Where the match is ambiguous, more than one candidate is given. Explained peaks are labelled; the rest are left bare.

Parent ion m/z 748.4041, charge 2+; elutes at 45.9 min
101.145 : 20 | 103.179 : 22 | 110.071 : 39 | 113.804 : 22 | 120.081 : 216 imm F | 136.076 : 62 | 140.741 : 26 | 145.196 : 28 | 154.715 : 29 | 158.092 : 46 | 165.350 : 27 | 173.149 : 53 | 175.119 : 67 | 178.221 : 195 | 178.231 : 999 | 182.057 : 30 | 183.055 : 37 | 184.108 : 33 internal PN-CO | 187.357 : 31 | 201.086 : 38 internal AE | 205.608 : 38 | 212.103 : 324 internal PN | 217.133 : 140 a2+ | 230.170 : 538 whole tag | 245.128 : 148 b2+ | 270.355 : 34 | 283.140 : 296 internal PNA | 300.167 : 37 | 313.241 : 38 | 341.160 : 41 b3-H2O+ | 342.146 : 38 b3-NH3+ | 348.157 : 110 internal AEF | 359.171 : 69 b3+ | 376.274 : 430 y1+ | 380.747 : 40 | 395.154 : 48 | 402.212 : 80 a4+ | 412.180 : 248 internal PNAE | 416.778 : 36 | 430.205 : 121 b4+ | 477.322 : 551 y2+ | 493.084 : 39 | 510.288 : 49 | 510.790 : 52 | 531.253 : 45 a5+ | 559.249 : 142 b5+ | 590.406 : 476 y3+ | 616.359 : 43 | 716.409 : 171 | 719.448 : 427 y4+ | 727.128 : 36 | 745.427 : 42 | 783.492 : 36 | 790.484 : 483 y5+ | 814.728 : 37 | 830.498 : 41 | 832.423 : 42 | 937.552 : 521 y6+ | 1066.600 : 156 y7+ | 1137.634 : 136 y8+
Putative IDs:
- FPNAEFAEITK[TMT6plex], 0.99
Monoisotopic mass: 1494.7921 Da
Intensity explained: 69%
Backbone bonds with an ion: 9 of 10
Protein match: Albumin (Alb, P02770)
Neutral mass: 1494.794 Da
Order not shown by the fragments: F1-P2

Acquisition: The sample was obtained from Rattus norvegicus. Proteins were proteolysed with trypsin. How were the spectra acquired? On Q Exactive, using HCD.